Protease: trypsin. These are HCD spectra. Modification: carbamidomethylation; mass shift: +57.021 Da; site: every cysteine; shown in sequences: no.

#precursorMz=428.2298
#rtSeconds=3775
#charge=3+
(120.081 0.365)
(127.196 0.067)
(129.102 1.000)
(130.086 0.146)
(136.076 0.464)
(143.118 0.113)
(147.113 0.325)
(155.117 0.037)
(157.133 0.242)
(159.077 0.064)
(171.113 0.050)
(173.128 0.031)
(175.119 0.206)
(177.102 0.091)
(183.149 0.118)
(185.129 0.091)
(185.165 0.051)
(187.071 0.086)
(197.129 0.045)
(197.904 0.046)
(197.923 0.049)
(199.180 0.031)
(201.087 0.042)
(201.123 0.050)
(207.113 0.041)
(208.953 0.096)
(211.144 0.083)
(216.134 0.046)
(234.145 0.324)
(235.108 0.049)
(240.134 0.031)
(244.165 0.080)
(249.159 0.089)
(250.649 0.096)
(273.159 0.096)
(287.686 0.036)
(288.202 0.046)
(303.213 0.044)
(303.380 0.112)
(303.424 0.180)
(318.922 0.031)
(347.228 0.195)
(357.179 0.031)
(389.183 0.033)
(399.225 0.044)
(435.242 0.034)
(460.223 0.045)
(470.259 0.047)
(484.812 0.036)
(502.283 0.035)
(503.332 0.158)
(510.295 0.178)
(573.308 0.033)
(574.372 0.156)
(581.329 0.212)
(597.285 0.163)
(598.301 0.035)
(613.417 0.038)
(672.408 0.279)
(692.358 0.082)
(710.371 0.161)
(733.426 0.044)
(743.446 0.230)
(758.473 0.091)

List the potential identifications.
MKEIAEAYLSK
Chance of being right: 0.98
Other contenders: none in contention

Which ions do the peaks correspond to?
129.102 y1-H2O, 136.076 imm Y, 147.113 y1, 234.145 y2, 581.329 y5, 347.228 y3, 510.295 y4, 710.371 y6, 130.086 y1-NH3, 692.358 y6-H2O, 216.134 y2-H2O, 573.308 b5, 389.183 b3

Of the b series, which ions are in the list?
b3 and b5.

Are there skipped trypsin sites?
Yes: after K2 (1 in all).